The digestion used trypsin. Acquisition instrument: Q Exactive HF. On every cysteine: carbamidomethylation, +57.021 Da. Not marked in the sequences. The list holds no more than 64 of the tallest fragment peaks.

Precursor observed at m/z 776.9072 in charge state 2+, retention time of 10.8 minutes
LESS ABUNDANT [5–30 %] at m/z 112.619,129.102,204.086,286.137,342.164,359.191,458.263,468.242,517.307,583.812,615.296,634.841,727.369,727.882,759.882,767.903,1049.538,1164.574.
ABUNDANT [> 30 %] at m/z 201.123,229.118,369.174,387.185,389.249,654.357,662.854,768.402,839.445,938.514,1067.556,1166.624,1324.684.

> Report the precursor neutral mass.
Evaluating 2 × (m/z − 1.00728) gives 1551.800 Da.

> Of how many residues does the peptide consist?
It contains 15 residues.

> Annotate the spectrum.
129.102 [y_1-H2O]; 201.123 [a_2]; 229.118 [b_2]; 286.137 [b_3]; 359.191 [a_4]; 369.174 [b_4-H2O]; 387.185 [b_4]; 389.249 [y_4]; 468.242 [b_5-H2O]; 517.307 [y_5]; 583.812 [y_11²⁺]; 615.296 [b_6]; 654.357 [y_6]; 662.854 [y_13²⁺]; 727.369 [y_14²⁺]; 767.903 [parent-H2O²⁺]; 768.402 [y_7]; 839.445 [y_8]; 938.514 [y_9]; 1049.538 [y_10-H2O]; 1067.556 [y_10]; 1164.574 [b_11]; 1166.624 [y_11]; 1324.684 [y_13]

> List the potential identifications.
* VEGTVEVANHQGGKK (prob. 99%)

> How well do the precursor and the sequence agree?
Error -0.4 ppm vs. calculated m/z 776.9075.